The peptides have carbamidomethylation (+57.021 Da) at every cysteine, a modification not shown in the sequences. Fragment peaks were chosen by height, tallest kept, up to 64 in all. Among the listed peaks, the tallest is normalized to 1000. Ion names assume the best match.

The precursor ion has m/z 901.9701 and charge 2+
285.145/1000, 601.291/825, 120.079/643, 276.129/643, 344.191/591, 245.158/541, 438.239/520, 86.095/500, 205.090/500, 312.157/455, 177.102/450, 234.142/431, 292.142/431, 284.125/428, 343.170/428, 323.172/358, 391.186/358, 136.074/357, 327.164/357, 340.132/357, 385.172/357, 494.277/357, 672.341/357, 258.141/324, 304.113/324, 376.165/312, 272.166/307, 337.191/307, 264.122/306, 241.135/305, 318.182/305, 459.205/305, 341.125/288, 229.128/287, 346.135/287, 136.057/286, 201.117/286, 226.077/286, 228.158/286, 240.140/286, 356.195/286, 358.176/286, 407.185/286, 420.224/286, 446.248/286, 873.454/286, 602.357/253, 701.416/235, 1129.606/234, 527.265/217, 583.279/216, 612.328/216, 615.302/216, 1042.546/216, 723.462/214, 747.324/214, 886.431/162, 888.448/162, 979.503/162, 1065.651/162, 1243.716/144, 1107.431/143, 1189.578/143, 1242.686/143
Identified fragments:
234.142 → y2 +SK
438.239 → y4 +GF
601.291 → y5 +Y
672.341 → y6 +A
1042.546 → y10
1129.606 → y11 +S
1242.686 → y12 +L
873.454 → y17^2
420.224 → y4-H2O
583.279 → y5-H2O
258.141 → a3
318.182 → int. LGF
86.095 → immonium L/I
120.079 → immonium F
136.074 → immonium Y
First choice: GDLGFALSGISIAYGFSK, fairly high
Mods: none
Calculated monoisotopic mass: 1801.9251 Da
Precursor error: +0.3 ppm
Cleavages seen: 8 of 17
Precursor neutral mass: 1801.926 Da

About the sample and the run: Biological source: Klebsiella pneumoniae. Sample details: extract: phosphopeptide enrichment. Proteolysis was carried out with trypsin. Spectrometer: TripleTOF 5600.